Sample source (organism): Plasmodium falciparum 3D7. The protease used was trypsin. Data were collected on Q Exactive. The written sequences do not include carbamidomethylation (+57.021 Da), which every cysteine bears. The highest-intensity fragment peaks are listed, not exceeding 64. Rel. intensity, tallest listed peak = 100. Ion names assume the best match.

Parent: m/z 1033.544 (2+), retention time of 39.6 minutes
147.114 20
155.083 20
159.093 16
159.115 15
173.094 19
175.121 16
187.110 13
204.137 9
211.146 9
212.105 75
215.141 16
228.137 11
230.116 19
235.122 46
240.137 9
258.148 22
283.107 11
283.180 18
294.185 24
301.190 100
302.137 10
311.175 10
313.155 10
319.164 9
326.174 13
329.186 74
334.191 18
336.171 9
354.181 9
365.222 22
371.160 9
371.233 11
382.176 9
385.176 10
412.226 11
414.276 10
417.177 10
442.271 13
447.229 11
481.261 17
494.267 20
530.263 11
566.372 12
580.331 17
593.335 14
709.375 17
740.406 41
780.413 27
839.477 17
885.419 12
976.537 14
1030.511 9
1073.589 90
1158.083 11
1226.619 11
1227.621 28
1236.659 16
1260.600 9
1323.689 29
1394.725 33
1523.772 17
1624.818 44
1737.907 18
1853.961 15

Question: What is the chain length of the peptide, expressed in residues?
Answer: Residue count: 19.

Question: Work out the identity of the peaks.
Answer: {"147.114": "y1", "155.083": "b2-H2O", "173.094": "b2", "212.105": "b3-H2O", "215.141": "internal-IT", "230.116": "b3", "235.122": "internal-PH", "240.137": "internal-TGV-H2O", "258.148": "internal-TGV", "294.185": "y2", "301.190": "a4", "302.137": "internal-TEA", "311.175": "b4-H2O", "329.186": "b4", "334.191": "internal-PHV", "365.222": "y3", "371.233": "internal-TGVI", "414.276": "a5", "442.271": "b5", "447.229": "internal-FVEA", "481.261": "internal-PHVF", "494.267": "y4", "580.331": "internal-PHVFV", "593.335": "y5", "709.375": "internal-PHVFVE", "740.406": "y6", "839.477": "y7", "976.537": "y8", "1073.589": "y9", "1227.621": "b12", "1236.659": "y10", "1323.689": "y11", "1394.725": "y12", "1523.772": "y13", "1624.818": "y14", "1737.907": "y15"}

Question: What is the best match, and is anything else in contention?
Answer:
#1 ATGVITEASYPHVFVEAFK, probability 90%